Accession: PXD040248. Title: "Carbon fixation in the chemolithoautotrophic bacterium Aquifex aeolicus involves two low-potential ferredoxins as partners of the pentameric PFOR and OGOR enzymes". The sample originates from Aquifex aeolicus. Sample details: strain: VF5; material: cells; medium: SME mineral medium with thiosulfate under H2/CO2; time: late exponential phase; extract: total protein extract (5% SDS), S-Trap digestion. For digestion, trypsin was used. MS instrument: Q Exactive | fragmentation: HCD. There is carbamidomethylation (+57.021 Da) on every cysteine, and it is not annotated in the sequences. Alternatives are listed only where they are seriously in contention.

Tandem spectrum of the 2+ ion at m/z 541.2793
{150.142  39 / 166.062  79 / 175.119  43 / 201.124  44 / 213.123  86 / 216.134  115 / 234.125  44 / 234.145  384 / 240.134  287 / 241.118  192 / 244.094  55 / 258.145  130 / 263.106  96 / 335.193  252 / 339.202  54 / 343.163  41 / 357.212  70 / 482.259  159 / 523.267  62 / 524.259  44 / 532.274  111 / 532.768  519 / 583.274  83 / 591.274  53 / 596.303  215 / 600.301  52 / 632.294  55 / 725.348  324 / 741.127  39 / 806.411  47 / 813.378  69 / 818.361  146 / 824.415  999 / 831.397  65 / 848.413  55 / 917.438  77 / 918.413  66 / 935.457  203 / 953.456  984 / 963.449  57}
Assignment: KEVENFTSK
Assignment confidence: 99%
Chemical formula: C47H76N12O17; Theoretical neutral mass: 1080.5451 Da; Precursor mass error: -1.0 ppm; Intensity explained: 85%; Cleavages seen: 8 of 8; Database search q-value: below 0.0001; Taxon: Aquifex aeolicus
Peaks accounted for: 234.145 = y2 +SK, 335.193 = y3 +T, 482.259 = y4 +F, 596.303 = y5 +N, 725.348 = y6 +E, 824.415 = y7 +V, 953.456 = y8 +E, 258.145 = b2 +KE, 357.212 = b3 +V, 600.301 = b5 +EN, 848.413 = b7 +FT, 935.457 = b8 +S, 216.134 = y2-H2O, 806.411 = y7-H2O, 240.134 = b2-H2O, 241.118 = b2-NH3, 339.202 = b3-H2O, 583.274 = b5-NH3, 831.397 = b7-NH3, 917.438 = b8-H2O, 918.413 = b8-NH3, 532.274 = prec-H2O^2, 532.768 = prec-NH3^2, 244.094 = internal-EN, 343.163 = internal-VEN